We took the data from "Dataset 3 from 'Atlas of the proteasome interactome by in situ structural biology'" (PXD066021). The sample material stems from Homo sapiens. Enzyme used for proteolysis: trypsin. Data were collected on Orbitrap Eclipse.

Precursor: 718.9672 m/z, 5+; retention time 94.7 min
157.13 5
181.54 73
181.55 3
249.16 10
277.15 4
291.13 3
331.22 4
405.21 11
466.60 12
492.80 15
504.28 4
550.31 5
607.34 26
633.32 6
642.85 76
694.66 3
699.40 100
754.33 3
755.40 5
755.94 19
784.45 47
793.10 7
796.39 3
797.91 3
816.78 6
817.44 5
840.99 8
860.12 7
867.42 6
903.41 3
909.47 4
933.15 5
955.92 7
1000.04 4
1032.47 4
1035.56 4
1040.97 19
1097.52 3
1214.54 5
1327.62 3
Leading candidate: LYQVEYAM[Oxidation]EAIGHAGTC[Carbamidomethyl]LGILANDGVLLAAERR
Chance of being right: 0.99
Lower-ranked matches: n/a
Modifications: oxidation on M8 and carbamidomethylation on C17 | Molecular formula: C156H252N44O49S2 | Intensity explained: 78% | Bond coverage: 20 of 32 | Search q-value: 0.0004 | Species: Homo sapiens
Peak labels: 331.22 y2, 492.80 y9 2+, 550.31 y10 2+, 607.34 y11 2+, 642.85 y12 2+, 699.40 y13 2+, 466.60 y13 3+, 755.94 y14 2+, 784.45 y15 2+, 840.99 y16 2+, 1000.04 y19 2+, 1035.56 y20 2+, 755.40 y22 3+, 793.10 y23 3+, 816.78 y24 3+, 277.15 b2, 405.21 b3, 504.28 b4, 633.32 b5, 796.39 b6, 867.42 b7, 1214.54 b10, 1327.62 b11, 955.92 b17 2+, 1040.97 b19 2+, 1097.52 b20 2+, 1032.47 b19-NH3 2+, 249.16 a2